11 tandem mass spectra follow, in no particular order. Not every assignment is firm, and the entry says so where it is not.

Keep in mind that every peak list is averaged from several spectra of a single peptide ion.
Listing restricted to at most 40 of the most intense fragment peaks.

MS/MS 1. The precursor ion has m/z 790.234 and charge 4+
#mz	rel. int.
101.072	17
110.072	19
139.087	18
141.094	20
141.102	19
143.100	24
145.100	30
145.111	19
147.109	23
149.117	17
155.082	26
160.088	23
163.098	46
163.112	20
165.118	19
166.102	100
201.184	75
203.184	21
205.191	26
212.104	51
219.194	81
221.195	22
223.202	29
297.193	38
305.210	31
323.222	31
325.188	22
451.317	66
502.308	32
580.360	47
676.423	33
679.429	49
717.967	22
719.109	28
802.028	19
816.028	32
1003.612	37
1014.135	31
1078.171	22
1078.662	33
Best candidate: (+304.21)-K(+304.21)HQK(+304.21)PVPALN(+0.98)QPGGIVEK(+304.21), probability 90%
Labelled peaks: 101.072 [immonium Q], 110.072 [immonium H], 212.104 [internal-PGG], 305.210 [cleaved tag], 325.188 [internal-PGGI], 451.317 [y_1], 502.308 [y_7++], 580.360 [y_2], 676.423 [b_10+++], 679.429 [y_3], 717.967 [b_4++], 719.109 [b_11+++], 816.028 [b_6++], 1003.612 [y_7], 1014.135 [b_10++], 1078.171 [b_11++], 1078.662 [y_15++]

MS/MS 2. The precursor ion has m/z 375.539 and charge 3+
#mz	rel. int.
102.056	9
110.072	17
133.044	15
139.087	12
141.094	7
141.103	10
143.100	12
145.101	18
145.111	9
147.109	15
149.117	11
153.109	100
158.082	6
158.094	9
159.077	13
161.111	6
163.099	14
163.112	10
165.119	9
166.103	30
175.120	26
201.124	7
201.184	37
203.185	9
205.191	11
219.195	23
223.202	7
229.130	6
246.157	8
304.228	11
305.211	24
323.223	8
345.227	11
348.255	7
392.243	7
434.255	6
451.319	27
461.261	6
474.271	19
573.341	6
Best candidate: (+304.21)-SC(+57.02)VEVAR, probability 99%
Labelled peaks: 102.056 [immonium E], 133.044 [immonium C(cam)], 158.094 [y_1-NH3], 175.120 [y_1], 229.130 [y_2-NH3], 246.157 [y_2], 305.211 [cleaved tag], 345.227 [y_3], 392.243 [b_1], 474.271 [y_4], 573.341 [y_5]

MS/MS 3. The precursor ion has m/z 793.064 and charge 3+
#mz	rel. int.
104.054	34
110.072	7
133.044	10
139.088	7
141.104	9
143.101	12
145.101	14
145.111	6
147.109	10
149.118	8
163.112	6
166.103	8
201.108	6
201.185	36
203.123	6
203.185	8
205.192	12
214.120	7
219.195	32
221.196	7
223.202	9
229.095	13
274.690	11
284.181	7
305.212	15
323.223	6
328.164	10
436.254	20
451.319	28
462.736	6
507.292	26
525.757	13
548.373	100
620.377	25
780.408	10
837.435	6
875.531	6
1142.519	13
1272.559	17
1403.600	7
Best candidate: (+304.21)-MAIC(+57.02)GSC(+57.02)GMMVNNVPK(+304.21), probability 99%
Labelled peaks: 104.054 [immonium M], 133.044 [immonium C(cam)], 214.120 [internal-VN], 229.095 [internal-NN], 274.690 [y_2++], 305.212 [cleaved tag], 328.164 [internal-VNN], 436.254 [b_1], 451.319 [y_1], 507.292 [b_2], 548.373 [y_2], 620.377 [b_3], 780.408 [b_4], 837.435 [b_5], 875.531 [y_5], 1272.559 [b_9], 1403.600 [b_10]

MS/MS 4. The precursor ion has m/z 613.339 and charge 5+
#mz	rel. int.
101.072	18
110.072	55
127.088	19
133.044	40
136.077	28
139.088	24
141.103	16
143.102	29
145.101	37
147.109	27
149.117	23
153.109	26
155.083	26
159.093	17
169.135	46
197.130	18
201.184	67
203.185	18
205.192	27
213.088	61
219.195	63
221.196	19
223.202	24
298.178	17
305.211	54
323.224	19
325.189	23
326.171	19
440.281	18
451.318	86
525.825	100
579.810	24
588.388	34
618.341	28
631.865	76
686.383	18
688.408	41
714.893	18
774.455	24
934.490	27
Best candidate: (+304.21)-PTDK(+304.21)PN(+0.98)LVC(+57.02)GPVQIC(+57.02)WHK(+304.21), probability 99%
Labelled peaks: 101.072 [immonium Q], 110.072 [immonium H], 127.088 [internal-GP-CO], 133.044 [immonium C(cam)], 155.083 [internal-GP], 159.093 [immonium W], 169.135 [internal-PV-CO], 197.130 [internal-PV], 213.088 [internal-PN(+0.98)], 305.211 [cleaved tag], 325.189 [internal-PVQ], 326.171 [internal-PN(+0.98)L], 451.318 [y_1], 525.825 [b_4++], 579.810 [y_6-NH3++], 618.341 [b_3], 631.865 [b_6++], 686.383 [y_8++], 688.408 [b_7++], 714.893 [y_9++], 774.455 [y_3], 934.490 [y_4]

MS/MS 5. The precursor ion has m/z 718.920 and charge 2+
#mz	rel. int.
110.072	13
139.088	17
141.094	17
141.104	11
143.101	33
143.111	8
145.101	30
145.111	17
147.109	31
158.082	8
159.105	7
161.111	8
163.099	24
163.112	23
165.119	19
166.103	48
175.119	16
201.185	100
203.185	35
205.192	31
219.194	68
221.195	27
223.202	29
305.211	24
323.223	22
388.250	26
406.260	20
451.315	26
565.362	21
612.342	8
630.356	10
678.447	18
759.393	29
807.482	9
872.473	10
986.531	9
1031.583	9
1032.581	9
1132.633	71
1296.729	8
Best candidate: (+304.21)-TSHEINK(+304.21), probability 99%
Labelled peaks: 110.072 [immonium H], 305.211 [cleaved tag], 406.260 [b_1], 451.315 [y_1], 565.362 [y_2], 612.342 [b_3-H2O], 630.356 [b_3], 678.447 [y_3], 759.393 [b_4], 807.482 [y_4], 872.473 [b_5], 986.531 [b_6], 1031.583 [y_6], 1032.581 [y_6 isotope]

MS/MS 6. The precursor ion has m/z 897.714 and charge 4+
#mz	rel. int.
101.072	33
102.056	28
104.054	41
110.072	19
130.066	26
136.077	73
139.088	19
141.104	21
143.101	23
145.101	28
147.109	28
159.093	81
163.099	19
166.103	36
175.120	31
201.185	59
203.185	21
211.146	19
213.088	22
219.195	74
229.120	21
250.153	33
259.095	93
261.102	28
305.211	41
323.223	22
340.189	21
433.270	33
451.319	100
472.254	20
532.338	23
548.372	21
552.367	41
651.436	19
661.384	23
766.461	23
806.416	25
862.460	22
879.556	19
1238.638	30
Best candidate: (+304.21)-QVENSFTQPNAAMN(+0.98)IQMLEWALDVTK(+304.21), probability 45% or (+304.21)-QVENSFTQPN(+0.98)AAMNIQMLEWALDVTK(+304.21), probability 45%
Labelled peaks (best match): 101.072 [immonium Q], 102.056 [immonium E], 104.054 [immonium M], 159.093 [immonium W], 305.211 [cleaved tag], 433.270 [b_1], 451.319 [y_1], 532.338 [b_2], 552.367 [y_2], 651.436 [y_3], 661.384 [b_3], 766.461 [y_4], 862.460 [b_5], 879.556 [y_5], 1238.638 [b_8]

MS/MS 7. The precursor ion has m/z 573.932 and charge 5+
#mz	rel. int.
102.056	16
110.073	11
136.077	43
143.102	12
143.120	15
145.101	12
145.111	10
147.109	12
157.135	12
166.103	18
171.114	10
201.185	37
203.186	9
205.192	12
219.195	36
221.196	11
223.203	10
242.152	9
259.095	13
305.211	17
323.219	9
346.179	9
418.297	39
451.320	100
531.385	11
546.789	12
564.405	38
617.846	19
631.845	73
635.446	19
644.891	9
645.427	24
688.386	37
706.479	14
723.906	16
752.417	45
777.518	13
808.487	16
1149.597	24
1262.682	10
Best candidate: (+304.21)-RLMEEEGILAGISSGAAVAAALK(+304.21), probability 99%
Labelled peaks: 102.056 [immonium E], 143.120 [internal-GI-CO], 171.114 [internal-GI], 242.152 [internal-LAG], 259.095 [internal-EE], 305.211 [cleaved tag], 451.320 [y_1], 546.789 [b_6++], 564.405 [y_2], 631.845 [b_8++], 635.446 [y_3], 688.386 [b_9++], 706.479 [y_4], 723.906 [b_10++], 752.417 [b_11++], 777.518 [y_5], 1149.597 [b_7], 1262.682 [b_8]

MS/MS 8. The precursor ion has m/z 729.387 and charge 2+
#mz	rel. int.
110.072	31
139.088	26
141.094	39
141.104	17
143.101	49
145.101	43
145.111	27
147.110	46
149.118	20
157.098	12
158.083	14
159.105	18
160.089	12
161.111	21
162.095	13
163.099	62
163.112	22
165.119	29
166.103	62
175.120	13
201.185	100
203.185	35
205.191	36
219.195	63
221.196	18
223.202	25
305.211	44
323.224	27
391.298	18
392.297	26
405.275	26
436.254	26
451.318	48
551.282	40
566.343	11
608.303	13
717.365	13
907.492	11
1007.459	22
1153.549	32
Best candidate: (+304.21)-MDGHFDK(+304.21), probability 99%
Labelled peaks: 110.072 [immonium H], 305.211 [cleaved tag], 436.254 [b_1], 451.318 [y_1], 551.282 [b_2], 566.343 [y_2], 608.303 [b_3], 907.492 [y_5], 1007.459 [b_6]

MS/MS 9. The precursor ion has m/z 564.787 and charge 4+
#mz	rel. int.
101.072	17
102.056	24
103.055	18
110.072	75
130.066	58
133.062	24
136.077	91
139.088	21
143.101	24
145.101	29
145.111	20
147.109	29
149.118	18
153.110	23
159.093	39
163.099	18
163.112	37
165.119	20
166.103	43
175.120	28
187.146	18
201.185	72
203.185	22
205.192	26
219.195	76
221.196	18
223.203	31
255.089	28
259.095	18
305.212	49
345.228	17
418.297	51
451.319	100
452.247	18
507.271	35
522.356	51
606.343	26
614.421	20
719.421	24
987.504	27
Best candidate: (+304.21)-SSWTYELDEN(+0.98)GFAK(+304.21), probability 60%
Labelled peaks: 102.056 [immonium E], 136.077 [immonium Y], 159.093 [immonium W], 305.212 [cleaved tag], 451.319 [y_1], 522.356 [y_2]

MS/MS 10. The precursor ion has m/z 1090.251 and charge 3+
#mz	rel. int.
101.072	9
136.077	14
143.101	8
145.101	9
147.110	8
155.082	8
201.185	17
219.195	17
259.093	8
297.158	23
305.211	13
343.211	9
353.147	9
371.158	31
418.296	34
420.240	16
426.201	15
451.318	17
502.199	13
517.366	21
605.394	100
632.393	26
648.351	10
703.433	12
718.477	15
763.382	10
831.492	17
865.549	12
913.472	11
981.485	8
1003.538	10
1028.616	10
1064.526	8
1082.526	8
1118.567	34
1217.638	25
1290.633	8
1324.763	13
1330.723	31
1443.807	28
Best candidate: (+304.21)-IVDAQGN(+0.98)DVLIPGTDMPAQYFLPGK(+304.21), probability 99%
Labelled peaks: 101.072 [immonium Q], 136.077 [immonium Y], 155.082 [internal-PG], 297.158 [internal-PAQ], 305.211 [cleaved tag], 371.158 [internal-PGTD], 418.296 [b_1], 451.318 [y_1], 502.199 [internal-PGTDM], 517.366 [b_2], 605.394 [y_3], 632.393 [b_3], 703.433 [b_4], 718.477 [y_4], 831.492 [b_5], 865.549 [y_5], 913.472 [y_14++], 1003.538 [b_7], 1028.616 [y_6], 1118.567 [b_8], 1217.638 [b_9], 1324.763 [y_9], 1330.723 [b_10], 1443.807 [b_11]

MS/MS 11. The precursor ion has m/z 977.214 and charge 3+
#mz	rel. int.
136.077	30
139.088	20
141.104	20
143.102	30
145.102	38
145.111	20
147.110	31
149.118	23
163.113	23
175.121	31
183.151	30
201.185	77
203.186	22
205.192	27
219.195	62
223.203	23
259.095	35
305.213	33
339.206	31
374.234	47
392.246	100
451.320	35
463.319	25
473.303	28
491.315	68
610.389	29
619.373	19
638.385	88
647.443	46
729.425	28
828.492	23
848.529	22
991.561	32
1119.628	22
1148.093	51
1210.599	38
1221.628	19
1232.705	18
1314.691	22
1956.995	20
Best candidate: (+304.21)-SINVDDFDPEELATK(+304.21)PVK(+304.21), probability 90%
Labelled peaks: 305.213 [cleaved tag], 392.246 [b_1], 451.320 [y_1], 619.373 [b_3], 647.443 [y_3], 1210.599 [b_8]

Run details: Organism(s): Escherichia coli. Fragmentation used: HCD.